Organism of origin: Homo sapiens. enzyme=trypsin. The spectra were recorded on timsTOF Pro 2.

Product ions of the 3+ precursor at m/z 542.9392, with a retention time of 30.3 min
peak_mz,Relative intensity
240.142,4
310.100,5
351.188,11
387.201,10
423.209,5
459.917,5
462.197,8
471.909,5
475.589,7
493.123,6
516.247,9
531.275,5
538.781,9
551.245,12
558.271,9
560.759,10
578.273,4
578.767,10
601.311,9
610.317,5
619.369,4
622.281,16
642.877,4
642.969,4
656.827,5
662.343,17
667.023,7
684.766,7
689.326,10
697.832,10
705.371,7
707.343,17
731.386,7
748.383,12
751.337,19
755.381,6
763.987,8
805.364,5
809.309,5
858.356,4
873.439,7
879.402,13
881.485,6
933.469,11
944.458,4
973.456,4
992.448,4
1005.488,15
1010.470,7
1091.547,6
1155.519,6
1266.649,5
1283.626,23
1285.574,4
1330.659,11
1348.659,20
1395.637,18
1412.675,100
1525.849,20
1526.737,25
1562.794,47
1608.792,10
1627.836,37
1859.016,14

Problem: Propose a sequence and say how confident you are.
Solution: TIEKFEKEAAEM[Oxidation]GK (99%)

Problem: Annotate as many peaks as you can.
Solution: 462.197 y4-18; 538.781 b9^2; 551.245 y5; 578.273 y10^2; 622.281 y6; 697.832 y12-18^2; 748.383 b6; 751.337 y7; 879.402 y8; 944.458 y9-64; 1155.519 y10; 1283.626 y11; 1348.659 y12-64; 1395.637 y12-17; 1412.675 y12

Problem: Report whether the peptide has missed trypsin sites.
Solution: The enzyme failed to cut after K4 and K7, giving a count of 2.

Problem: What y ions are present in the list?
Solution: y5, y6, y7, y8, y10, y11 and y12.

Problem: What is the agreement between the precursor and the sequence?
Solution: By calculation the m/z is 542.9396, which means an error of -0.8 ppm.